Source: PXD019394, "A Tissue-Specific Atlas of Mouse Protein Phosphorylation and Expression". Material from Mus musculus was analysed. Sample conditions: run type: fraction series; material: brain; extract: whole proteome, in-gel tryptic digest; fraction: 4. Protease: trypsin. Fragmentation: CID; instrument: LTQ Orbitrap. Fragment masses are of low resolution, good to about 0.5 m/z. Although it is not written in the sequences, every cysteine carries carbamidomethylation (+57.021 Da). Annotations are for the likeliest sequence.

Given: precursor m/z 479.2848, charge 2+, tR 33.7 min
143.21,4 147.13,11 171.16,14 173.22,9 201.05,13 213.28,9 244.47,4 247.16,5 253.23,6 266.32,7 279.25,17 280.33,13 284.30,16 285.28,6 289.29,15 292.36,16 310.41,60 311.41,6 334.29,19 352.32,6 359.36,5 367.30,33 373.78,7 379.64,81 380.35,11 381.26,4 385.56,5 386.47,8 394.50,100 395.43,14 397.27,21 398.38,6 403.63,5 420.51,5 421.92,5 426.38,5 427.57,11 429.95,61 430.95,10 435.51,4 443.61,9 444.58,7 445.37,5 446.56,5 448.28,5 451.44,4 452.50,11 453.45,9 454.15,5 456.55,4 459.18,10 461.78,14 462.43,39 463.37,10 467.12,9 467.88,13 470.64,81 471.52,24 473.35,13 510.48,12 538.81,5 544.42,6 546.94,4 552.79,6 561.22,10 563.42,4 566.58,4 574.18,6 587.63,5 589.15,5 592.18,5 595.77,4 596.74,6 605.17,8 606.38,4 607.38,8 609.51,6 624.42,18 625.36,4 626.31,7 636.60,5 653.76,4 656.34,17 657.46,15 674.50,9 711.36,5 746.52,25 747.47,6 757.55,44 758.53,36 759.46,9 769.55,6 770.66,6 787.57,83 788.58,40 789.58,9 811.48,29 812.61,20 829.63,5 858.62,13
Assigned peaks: a(2) at 143.21 | y(1) at 147.13 | b(2) at 171.16 | y(2) at 284.30 | b(3) at 334.29 | y(6)++ at 394.50 | y(3) at 397.27 | y(3) iso1 at 398.38 | y(7)++ at 429.95 | b(4) at 448.28 | p-H2O++ at 470.64 | y(4) at 510.48 | b(5) at 561.22 | y(5)-NH3 at 607.38 | y(5) at 624.42 | y(5) iso1 at 625.36 | b(6)-H2O at 656.34 | b(6) at 674.50 | y(6) at 787.57 | y(6) iso1 at 788.58 | b(7) at 811.48 | y(7) at 858.62
Candidate peptides:
* VAYNILHK: very likely, 90%
PTMs: none
Formula: C45H72N12O11
Monoisotopic mass: 956.5444 Da
Precursor mass error: +11.2 ppm
Explained intensity: 40%
Backbone bonds with an ion: 7 of 7
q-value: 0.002
Protein match: Disco interacting protein 2 homolog C (Dip2c, E9PWR4)
Position in protein: 362-369
Stretches of unproven order: none